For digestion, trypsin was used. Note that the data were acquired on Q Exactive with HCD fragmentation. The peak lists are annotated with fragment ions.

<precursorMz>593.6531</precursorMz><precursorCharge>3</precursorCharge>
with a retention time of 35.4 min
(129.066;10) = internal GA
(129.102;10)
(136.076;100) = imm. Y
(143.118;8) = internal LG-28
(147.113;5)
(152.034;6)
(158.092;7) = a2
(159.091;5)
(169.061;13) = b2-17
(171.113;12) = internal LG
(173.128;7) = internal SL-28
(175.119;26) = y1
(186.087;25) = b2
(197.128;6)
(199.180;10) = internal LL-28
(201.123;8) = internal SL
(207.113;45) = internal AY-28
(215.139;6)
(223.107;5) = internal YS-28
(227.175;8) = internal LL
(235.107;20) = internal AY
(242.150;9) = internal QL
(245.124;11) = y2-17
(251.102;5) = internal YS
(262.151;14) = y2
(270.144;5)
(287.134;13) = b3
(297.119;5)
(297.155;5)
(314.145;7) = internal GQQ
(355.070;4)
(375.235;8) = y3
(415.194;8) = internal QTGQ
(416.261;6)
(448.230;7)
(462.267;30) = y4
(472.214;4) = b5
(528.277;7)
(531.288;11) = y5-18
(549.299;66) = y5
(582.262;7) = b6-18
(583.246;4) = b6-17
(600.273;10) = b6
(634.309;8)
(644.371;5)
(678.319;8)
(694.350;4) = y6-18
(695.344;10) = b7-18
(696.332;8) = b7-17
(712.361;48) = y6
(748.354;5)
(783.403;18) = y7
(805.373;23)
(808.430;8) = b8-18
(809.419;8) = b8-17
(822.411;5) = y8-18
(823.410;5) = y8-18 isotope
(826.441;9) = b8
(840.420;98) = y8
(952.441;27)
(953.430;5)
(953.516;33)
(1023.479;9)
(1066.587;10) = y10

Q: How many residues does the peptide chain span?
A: It contains 17 residues.

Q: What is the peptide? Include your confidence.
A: GQTGQQLLLGAYSSLSR
Estimated confidence: 99%

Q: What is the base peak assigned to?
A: That's imm. Y at m/z 136.076, in other words the immonium ion of tyrosine.